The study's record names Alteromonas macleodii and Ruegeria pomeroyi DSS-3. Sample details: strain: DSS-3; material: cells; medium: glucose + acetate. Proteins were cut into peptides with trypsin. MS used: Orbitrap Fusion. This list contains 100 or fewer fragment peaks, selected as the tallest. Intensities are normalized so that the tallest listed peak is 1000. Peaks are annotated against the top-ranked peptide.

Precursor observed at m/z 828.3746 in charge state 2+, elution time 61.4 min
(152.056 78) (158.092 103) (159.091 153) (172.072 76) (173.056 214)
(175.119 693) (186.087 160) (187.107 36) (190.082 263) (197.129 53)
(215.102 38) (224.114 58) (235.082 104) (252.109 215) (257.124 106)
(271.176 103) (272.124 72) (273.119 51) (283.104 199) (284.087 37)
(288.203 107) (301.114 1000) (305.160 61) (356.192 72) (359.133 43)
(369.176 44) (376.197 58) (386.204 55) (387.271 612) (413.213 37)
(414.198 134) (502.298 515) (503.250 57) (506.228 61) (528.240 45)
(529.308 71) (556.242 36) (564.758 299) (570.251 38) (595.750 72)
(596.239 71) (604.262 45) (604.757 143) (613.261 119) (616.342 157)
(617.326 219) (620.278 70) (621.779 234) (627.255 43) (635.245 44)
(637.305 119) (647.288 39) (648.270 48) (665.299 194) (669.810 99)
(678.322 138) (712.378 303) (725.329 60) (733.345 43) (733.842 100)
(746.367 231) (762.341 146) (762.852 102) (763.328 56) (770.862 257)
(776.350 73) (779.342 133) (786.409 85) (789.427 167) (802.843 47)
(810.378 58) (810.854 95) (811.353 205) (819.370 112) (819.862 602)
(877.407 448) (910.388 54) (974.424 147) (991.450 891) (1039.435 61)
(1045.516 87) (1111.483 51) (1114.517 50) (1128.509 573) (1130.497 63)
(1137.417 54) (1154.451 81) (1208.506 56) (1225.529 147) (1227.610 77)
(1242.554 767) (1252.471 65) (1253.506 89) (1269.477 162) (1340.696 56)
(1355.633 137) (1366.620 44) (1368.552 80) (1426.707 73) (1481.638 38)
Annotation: y1+ +R (175.12), y2+ +I (288.20), y3+ +V (387.27), y4+ +D (502.30), y5+ +D (617.33), y6+ +E (746.37), y7+ +M (877.41), y8+ +N (991.45), y9+ +H (1128.51), y9++ (564.76), y10+ +N (1242.55), y10++ (621.78), y11+ +I (1355.63), y11++ (678.32), y13++ +GQ (770.86), b2+ +DG (173.06), b3+ +Q (301.11), b4+ +I (414.20), b5+ +N (528.24), b6+ +H (665.30), b7+ +N (779.34), b8+ +M (910.39), b9+ +E (1039.44), b10+ +D (1154.45), b11+ +D (1269.48), b11++ (635.25), b12+ +V (1368.55), b13+ +I (1481.64), y1-NH3+ (158.09), y2-NH3+ (271.18), y8-NH3+ (974.42), y9-NH3+ (1111.48), y9-NH3++ (556.24), y10-NH3+ (1225.53), y10-NH3++ (613.26), y11-NH3++ (669.81), y12-H2O++ (733.35), y12-NH3++ (733.84), b3-H2O+ (283.10), b3-NH3+ (284.09), b6-H2O+ (647.29), b6-NH3+ (648.27), b10-NH3+ (1137.42), a3+ (273.12), a4+ (386.20), a6+ (637.31), parent-H2O++ (819.37), parent-NH3++ (819.86), int. GQ (186.09), int. DV-CO (187.11), int. DV (215.10), int. NH-CO (224.11), int. NH (252.11), int. QIN (356.19), int. GQIN (413.21)
Sequence: DGQINHNMEDDVIR (confidence 99%)
Mods: none | Monoisotopic mass: 1654.7369 Da | Mass error: -1.4 ppm | Matched intensity: 74% | From protein: NAD(P) transhydrogenase subunit alpha (pntA, Q5LPM8) | Protein's organism: Ruegeria pomeroyi | Observed mass: 1654.735 Da | Order taken from the database: none